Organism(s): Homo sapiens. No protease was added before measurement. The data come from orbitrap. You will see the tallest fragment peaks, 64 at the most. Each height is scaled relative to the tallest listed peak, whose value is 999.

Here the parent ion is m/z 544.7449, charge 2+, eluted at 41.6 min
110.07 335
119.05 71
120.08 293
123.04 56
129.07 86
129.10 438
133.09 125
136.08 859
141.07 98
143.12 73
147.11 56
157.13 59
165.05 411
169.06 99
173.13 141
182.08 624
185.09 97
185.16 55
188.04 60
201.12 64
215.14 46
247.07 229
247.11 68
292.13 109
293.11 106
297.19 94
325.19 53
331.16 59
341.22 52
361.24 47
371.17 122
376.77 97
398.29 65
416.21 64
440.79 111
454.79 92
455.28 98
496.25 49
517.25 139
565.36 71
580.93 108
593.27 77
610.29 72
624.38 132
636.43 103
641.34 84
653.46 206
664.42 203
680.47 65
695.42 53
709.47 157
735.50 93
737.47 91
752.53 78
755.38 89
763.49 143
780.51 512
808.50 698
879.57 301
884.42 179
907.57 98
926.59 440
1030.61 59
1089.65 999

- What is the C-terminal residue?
  Tyrosine, symbol Y.

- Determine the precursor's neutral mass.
  Result 1087.475 Da; calc: (m/z − 1.00728) × 2.

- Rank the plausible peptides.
  #1 GM[+15.9949]ENGFRVY [0.99]

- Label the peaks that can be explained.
  120.08	imm. F
136.08	imm. Y
141.07	b2-64
182.08	y1
641.34	y5
755.38	y6
884.42	y7

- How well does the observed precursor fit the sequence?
  m/z calculated: 544.7451. Resulting error: -0.4 ppm.

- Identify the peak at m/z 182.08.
  The identity of the m/z 182.08 peak is y1: the last residue (Y), charge 1+.

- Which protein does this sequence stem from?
  WD repeat domain phosphoinositide-interacting protein 3 (WDR45B, Q5MNZ6), residues 28 to 36.